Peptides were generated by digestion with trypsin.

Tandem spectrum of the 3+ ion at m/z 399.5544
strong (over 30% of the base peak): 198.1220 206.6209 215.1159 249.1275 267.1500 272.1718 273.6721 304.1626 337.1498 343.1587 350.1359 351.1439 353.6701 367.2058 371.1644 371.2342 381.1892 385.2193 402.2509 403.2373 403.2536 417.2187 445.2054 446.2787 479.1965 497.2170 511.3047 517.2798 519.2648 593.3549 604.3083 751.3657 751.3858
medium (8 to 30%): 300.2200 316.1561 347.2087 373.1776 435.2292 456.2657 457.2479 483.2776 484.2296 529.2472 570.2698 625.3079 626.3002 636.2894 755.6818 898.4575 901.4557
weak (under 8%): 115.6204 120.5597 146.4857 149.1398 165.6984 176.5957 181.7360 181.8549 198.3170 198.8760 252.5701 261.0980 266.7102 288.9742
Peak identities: 215.1159 y(2)-NH3+ | 316.1561 int SDI | 350.1359 int FSD | 373.1776 int SDIG | 385.2193 y(4)-NH3+ | 402.2509 y(4)+ | 446.2787 b(4)+ | 517.2798 y(5)+ | 593.3549 b(5)+ | 604.3083 y(6)+ | 751.3657 y(7)+ | 898.4575 y(8)+
Peptide: VAKFFSDIGGR (0.99)
Modified residues: none
Calculated mass: 1195.6350 Da
Precursor error: +5.4 ppm
Cleavages seen: 5 of 10
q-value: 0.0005
Order not fixed by the main ion series: V1-K3, I8-R11